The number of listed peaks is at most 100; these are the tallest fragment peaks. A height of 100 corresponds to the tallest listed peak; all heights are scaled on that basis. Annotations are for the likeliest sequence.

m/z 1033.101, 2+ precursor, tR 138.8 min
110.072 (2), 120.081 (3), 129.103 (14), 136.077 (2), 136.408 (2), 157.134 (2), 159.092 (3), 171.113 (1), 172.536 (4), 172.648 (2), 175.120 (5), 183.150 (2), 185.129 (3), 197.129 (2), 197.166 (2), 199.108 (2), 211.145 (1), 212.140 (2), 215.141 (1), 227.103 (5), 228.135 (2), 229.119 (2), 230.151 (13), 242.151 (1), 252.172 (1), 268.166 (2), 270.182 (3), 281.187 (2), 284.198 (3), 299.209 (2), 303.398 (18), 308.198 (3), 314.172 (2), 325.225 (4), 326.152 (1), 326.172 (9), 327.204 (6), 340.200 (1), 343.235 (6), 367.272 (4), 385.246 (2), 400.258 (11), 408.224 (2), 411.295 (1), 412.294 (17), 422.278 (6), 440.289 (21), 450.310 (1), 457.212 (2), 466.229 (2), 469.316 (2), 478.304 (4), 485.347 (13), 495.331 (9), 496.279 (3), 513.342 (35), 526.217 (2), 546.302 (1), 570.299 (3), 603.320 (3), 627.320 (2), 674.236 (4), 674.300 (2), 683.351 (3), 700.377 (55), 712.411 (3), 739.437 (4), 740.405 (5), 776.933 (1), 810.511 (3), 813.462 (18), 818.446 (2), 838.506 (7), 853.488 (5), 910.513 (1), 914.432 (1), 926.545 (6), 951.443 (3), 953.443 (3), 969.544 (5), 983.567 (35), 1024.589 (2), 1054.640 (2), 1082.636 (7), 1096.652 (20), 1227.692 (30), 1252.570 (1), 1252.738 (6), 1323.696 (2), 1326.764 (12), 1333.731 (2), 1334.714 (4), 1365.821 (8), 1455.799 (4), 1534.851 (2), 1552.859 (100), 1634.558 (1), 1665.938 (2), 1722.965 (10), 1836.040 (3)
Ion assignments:
* 175.12 = y1
* 546.30 = y6
* 603.32 = y7
* 700.38 = y8
* 813.46 = y9
* 926.55 = y10
* 983.57 = y11
* 1096.65 = y12
* 1227.69 = y13
* 1326.76 = y14
* 1455.80 = y15
* 1552.86 = y16
* 776.93 = y16²⁺
* 1665.94 = y17
* 1722.97 = y18
* 1836.04 = y19
* 230.15 = b2
* 343.24 = b3
* 400.26 = b4
* 513.34 = b5
* 739.44 = b7
* 838.51 = b8
* 969.54 = b9
* 1082.64 = b10
* 1252.74 = b12
* 1365.82 = b13
* 683.35 = y8-NH3
* 1534.85 = y16-H2O
* 212.14 = b2-H2O
* 325.23 = b3-H2O
* 495.33 = b5-H2O
* 485.35 = a5
* 810.51 = a8
* 1054.64 = a10
* 1024.59 = p-NH3²⁺
* 171.11 = int. LG
* 183.15 = int. LP-CO
* 199.11 = int. PE-CO
* 211.15 = int. LP
* 227.10 = int. PE
* 229.12 = int. EV
* 268.17 = int. GLP
* 284.20 = int. LGL
* 299.21 = int. KLG
* 326.17 = int. PEV
* 412.29 = int. KLGL
* 457.21 = int. PEVM
* 570.30 = int. PEVML
* 627.32 = int. PEVMLG
Proposed peptide: TKLGLPEVMLGLLPGGGGTVR
Posterior probability: 0.99
PTMs: none
Molecular formula: C92H161N25O26S
Share of listed intensity explained: 74%
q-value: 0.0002
Organism: Drosophila melanogaster
Precursor neutral mass: 2064.187 Da

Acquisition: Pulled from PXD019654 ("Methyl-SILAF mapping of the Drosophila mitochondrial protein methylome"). Organism(s): Drosophila melanogaster. The proteins had been digested by trypsin. MS2 fragmentation method: HCD.